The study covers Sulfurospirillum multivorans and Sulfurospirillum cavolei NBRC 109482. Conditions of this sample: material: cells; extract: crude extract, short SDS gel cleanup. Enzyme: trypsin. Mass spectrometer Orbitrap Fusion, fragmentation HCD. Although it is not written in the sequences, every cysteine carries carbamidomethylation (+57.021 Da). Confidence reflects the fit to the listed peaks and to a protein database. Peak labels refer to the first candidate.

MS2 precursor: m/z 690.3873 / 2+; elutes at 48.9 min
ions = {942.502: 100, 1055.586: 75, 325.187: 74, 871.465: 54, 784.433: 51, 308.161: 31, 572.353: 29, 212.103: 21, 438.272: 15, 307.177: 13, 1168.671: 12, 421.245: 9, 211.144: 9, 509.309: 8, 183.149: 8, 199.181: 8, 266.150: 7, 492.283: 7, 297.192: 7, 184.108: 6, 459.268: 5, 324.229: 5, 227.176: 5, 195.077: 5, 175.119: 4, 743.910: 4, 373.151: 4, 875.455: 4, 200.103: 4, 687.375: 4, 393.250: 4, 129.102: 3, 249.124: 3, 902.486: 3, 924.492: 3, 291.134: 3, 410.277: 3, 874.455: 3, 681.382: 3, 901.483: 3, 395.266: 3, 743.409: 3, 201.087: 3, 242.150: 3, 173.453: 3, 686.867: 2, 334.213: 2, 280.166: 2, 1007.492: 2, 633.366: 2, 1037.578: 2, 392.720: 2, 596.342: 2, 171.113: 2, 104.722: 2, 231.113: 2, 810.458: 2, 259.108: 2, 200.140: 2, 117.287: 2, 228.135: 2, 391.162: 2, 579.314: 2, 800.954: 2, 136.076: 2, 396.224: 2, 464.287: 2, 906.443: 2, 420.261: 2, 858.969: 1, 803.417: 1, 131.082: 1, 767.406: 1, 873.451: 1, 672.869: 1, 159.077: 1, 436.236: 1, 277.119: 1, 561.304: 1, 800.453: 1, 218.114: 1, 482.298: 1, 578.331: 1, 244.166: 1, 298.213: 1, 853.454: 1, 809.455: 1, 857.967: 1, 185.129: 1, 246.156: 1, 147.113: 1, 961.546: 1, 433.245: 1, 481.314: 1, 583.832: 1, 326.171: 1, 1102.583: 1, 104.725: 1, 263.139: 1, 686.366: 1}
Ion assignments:
| m/z | ion |
|---|---|
| 175.119 | y(1) +R |
| 246.156 | y(2) +A |
| 459.268 | y(5) +GGV |
| 572.353 | y(6) +I |
| 687.375 | y(7) +D |
| 784.433 | y(8) +P |
| 392.720 | y(8)++ |
| 871.465 | y(9) +S |
| 436.236 | y(9)++ |
| 942.502 | y(10) +A |
| 1055.586 | y(11) +I |
| 1168.671 | y(12) +I |
| 633.366 | y(13)++ +P |
| 212.103 | b(2) +NP |
| 325.187 | b(3) +I |
| 438.272 | b(4) +I |
| 509.309 | b(5) +A |
| 596.342 | b(6) +S |
| 767.406 | y(8)-NH3 |
| 853.454 | y(9)-H2O |
| 924.492 | y(10)-H2O |
| 1037.578 | y(11)-H2O |
| 195.077 | b(2)-NH3 |
| 307.177 | b(3)-H2O |
| 308.161 | b(3)-NH3 |
| 420.261 | b(4)-H2O |
| 421.245 | b(4)-NH3 |
| 492.283 | b(5)-NH3 |
| 578.331 | b(6)-H2O |
| 579.314 | b(6)-NH3 |
| 184.108 | a(2) |
| 297.192 | a(3) |
| 410.277 | a(4) |
| 481.314 | a(5) |
| 681.382 | prec-H2O++ |
| 131.082 | internal AS-CO |
| 159.077 | internal AS |
| 171.113 | internal IG |
| 183.149 | internal PI-CO |
| 185.129 | internal IA |
| 199.181 | internal II-CO |
| 211.144 | internal PI |
| 227.176 | internal II |
| 228.135 | internal IGG |
| 298.213 | internal IIA |
| 324.229 | internal PII |
| 326.171 | internal PDI |
| 395.266 | internal PIIA |
| 482.298 | internal PIIAS |
Likeliest peptide: NPIIASPDIGGVAR
Match confidence: very high
Formula: C60H102N18O19
Calculated monoisotopic mass: 1378.7569 Da
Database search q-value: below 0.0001
Residues whose order the peaks leave open: G10-V12